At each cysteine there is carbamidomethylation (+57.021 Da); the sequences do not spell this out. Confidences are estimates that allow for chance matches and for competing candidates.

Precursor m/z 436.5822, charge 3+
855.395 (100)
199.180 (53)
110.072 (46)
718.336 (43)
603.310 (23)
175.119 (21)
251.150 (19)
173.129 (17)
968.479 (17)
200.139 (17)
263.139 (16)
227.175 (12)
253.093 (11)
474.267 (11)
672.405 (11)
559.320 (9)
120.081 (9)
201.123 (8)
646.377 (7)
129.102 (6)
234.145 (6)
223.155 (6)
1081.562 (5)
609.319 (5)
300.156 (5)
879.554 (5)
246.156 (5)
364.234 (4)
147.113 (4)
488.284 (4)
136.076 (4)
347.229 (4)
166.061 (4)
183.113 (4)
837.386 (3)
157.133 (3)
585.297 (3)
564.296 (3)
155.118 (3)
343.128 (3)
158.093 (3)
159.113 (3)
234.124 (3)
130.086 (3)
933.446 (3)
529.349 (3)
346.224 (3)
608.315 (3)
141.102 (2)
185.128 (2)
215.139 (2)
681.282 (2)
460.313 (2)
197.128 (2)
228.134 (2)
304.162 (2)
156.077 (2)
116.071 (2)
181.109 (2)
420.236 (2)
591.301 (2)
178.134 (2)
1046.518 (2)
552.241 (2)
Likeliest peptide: LILLHDEGLER (0.99)
Mods: none
Calculated monoisotopic mass: 1306.7245 Da
Matched intensity: 65%
Cleavages seen: 8 of 10
Precursor neutral mass: 1306.725 Da
Order taken from the database: G8-L9
Assigned peaks:
- 110.07: H immonium
- 158.09: y(1)-NH3
- 175.12: y(1)
- 199.18: a(2)
- 223.16: internal LH-CO
- 227.18: b(2)
- 251.15: internal LH
- 253.09: internal HD
- 300.16: internal EGL
- 304.16: y(2)
- 364.23: internal LLH
- 474.27: y(4)
- 585.30: y(5)-H2O
- 603.31: y(5)
- 718.34: y(6)
- 837.39: y(7)-H2O
- 855.40: y(7)
- 968.48: y(8)
- 1081.56: y(9)

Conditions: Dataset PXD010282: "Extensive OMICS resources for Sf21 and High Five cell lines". Species in the dataset: Spodoptera frugiperda and Trichoplusia ni. Conditions of this sample: strain: Sf21; material: cells; extract: tryptic peptides, high pH reversed-phase prefractionated; method: MaxQuant Andromeda peak list, HCD FTMS. The protease here was trypsin. Processing: isotope clusters collapsed and converted to charge 1; other peaks left as measured.